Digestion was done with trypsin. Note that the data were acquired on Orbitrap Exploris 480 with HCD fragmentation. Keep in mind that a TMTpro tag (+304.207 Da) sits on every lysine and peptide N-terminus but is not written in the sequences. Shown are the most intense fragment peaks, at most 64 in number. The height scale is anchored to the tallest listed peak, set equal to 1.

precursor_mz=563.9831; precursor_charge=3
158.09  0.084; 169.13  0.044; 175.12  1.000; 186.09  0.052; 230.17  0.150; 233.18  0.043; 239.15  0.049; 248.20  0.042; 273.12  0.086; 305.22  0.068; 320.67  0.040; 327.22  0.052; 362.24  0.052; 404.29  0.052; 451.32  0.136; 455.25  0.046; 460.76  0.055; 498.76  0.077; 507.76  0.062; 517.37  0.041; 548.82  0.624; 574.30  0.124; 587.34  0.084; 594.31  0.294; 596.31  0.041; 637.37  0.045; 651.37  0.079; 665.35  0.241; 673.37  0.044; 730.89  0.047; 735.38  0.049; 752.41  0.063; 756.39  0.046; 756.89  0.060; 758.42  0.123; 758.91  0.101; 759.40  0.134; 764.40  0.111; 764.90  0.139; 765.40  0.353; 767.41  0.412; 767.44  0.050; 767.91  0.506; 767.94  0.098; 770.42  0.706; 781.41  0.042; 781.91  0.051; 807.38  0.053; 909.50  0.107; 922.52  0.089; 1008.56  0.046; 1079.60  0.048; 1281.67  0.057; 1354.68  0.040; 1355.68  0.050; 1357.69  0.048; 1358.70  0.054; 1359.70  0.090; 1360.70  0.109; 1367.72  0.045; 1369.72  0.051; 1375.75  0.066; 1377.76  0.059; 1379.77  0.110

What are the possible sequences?
1) SSDAVRPVGQVDR: 0.99

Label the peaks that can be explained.
175.12 [y(1)] | 574.30 [y(5)] | 673.37 [y(6)] | 770.42 [y(7)] | 548.82 [y(10)++] | 594.31 [b(3)] | 665.35 [b(4)] | 460.76 [b(6)++] | 587.34 [b(9)++] | 651.37 [b(10)++] | 758.42 [b(12)++] | 158.09 [y(1)-NH3] | 273.12 [y(2)-NH3] | 752.41 [y(7)-H2O] | 909.50 [y(8)-NH3] | 455.25 [y(8)-NH3++] | 1008.56 [y(9)-NH3] | 1079.60 [y(10)-NH3] | 1281.67 [y(12)-NH3] | 186.09 [internal GQ] | 327.22 [internal AVR] | 596.31 [internal PVGQVD] | 305.22 [whole tag]